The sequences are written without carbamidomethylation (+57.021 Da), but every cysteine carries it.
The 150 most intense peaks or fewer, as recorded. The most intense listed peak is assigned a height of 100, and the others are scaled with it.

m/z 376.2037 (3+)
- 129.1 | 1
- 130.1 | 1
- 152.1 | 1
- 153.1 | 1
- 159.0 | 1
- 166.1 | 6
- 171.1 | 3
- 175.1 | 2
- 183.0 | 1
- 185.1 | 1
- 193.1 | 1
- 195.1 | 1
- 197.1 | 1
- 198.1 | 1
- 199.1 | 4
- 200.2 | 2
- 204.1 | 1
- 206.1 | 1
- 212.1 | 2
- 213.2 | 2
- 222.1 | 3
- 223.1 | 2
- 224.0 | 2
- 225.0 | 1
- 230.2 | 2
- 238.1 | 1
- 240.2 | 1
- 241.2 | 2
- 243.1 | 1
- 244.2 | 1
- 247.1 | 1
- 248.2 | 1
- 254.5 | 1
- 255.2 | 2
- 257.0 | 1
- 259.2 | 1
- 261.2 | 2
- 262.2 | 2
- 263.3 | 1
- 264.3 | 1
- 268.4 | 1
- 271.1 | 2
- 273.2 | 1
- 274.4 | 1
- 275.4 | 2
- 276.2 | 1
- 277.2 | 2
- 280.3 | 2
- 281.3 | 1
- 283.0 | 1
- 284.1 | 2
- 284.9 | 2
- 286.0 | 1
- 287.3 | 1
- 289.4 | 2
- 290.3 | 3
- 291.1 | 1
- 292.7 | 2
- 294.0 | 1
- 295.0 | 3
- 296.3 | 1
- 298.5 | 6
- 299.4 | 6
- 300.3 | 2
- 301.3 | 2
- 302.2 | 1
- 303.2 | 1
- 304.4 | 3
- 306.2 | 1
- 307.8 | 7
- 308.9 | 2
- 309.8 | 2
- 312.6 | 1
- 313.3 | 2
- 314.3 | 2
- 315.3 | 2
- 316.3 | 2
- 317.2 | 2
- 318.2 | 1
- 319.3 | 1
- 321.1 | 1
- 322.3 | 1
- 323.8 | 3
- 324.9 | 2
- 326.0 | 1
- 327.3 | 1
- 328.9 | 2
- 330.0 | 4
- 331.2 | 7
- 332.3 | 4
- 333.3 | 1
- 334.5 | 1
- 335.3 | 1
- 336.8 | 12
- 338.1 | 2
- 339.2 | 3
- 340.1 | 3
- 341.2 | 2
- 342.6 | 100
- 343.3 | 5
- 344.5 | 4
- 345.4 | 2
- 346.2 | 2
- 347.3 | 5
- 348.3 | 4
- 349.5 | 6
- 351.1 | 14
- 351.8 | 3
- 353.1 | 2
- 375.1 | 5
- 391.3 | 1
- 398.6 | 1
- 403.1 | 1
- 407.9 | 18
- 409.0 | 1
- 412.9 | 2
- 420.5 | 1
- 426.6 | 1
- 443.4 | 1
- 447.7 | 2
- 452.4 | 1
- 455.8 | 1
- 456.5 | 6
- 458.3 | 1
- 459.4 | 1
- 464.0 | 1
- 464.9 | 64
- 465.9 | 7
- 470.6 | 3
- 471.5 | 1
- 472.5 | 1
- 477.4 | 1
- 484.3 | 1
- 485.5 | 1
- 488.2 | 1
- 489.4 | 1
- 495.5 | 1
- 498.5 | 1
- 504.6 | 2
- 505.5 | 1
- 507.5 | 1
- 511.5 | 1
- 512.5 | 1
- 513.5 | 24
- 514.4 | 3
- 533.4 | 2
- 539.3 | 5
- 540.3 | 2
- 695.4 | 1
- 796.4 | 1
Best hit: TPNLSPADRR (confidence 99%)
PTMs: none
Monoisotopic mass: 1125.5891 Da
Source protein: Putative 2-aminoethylphosphonate:pyruvateaminotransferase-likeprotein,putative (TCDM_03985, V5BMH1)
Residues whose order the peaks leave open: P6-D8
Peak identities:
mz,ion
342.6,y(9)+++
464.9,y(8)++
513.5,y(9)++
407.9,y(7)++
351.1,y(6)++
336.8,y(9)-H2O+++
331.2,y(2)+
307.8,y(5)++
199.1,b(2)+
171.1,a(2)+
175.1,y(1)+

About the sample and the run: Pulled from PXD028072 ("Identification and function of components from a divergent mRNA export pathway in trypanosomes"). Species of origin: Trypanosoma cruzi Dm28c. Conditions of this sample: strain: Dm28c; genotype: wild type. Enzyme used for proteolysis: trypsin. Spectra from LTQ Orbitrap XL ETD. Low-resolution MS/MS; allow 0.5 m/z on fragment masses.